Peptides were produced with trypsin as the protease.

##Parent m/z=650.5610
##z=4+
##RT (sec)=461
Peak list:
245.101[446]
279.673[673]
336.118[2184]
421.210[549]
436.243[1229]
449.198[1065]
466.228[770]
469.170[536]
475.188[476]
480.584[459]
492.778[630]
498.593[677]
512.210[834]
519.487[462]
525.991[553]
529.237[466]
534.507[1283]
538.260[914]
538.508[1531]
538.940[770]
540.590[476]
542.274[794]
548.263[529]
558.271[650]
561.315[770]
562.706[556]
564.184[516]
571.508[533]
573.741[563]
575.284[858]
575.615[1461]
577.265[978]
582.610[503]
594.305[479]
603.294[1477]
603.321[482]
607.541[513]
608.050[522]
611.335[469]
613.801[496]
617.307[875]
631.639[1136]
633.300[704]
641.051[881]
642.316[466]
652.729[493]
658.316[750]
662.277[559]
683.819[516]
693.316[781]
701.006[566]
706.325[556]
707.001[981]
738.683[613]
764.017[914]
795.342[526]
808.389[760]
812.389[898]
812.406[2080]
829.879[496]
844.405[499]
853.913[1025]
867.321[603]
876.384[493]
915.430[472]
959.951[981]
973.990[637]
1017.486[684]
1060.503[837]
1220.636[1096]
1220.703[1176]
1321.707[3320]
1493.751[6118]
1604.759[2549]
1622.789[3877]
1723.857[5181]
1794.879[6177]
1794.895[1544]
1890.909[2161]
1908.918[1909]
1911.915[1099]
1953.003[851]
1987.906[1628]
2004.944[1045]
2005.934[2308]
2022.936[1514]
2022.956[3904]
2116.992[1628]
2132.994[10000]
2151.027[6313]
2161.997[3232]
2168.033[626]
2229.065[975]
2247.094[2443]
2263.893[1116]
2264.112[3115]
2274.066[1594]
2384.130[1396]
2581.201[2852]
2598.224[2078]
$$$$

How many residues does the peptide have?
A total of 23 residues.

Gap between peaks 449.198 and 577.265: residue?
A residue mass of 128.059, that of glutamine (Q), matches the observed gap of 128.067.

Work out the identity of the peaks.
mz,ion
279.673,y4++
436.243,y7++ +TPD
492.778,y8++ +I
561.315,y9++ +H
1321.707,y11 +AE
1493.751,y13 +GD
498.593,y13+++
1622.789,y14 +E
1723.857,y15 +T
575.284,y15+++
1794.879,y16 +A
1908.918,y17 +N
2022.956,y18 +N
2151.027,y19 +Q
2264.112,y20 +L
336.118,b3 +DGY
449.198,b4 +L
577.265,b5 +Q
876.384,b8 +NNA
1604.759,y14-H2O
853.913,y15-NH3++
1890.909,y17-H2O
2004.944,y18-H2O
2005.934,y18-NH3
2132.994,y19-H2O
2247.094,y20-NH3
421.210,a4
575.615,y15+++ iso1

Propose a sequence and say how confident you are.
DGYLQNNATEGDAEHITPDNLRR
Chance of being right: 0.99

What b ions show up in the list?
b3, b4, b5 and b8.

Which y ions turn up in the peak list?
y4, y7, y8, y9, y11, y13, y14, y15, y16, y17, y18, y19 and y20.

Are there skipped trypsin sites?
Missed after R22; count 1.